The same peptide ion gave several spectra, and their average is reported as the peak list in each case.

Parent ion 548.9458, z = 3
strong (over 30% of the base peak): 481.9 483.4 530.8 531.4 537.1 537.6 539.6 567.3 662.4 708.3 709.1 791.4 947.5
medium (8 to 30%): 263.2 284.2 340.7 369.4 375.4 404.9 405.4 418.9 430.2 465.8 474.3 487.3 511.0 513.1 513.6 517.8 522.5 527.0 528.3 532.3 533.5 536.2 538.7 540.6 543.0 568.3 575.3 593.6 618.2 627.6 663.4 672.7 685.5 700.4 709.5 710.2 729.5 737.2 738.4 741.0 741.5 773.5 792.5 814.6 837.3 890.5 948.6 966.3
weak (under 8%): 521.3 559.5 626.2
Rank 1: QFGDHLGVESTVLDK
Est. probability: 99%
Intensity explained: 27%
Ions assigned:
m/z 375.4: y3
m/z 430.2: b4-18
m/z 474.3: y4 or y9(2+)
m/z 483.4: b9-18(2+)
m/z 530.8: y10(2+)
m/z 567.3: b5-18
m/z 568.3: b5-18 13C
m/z 575.3: y5
m/z 662.4: y6
m/z 663.4: y6 13C
m/z 685.5: y13(2+)
m/z 791.4: y7
m/z 792.5: y7 13C
m/z 890.5: y8
m/z 947.5: y9
m/z 948.6: y9 13C

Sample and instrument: The sample was obtained from Schizosaccharomyces pombe. The peptide ions were fragmented by CID. MS2 resolution: low (0.5 m/z tolerance).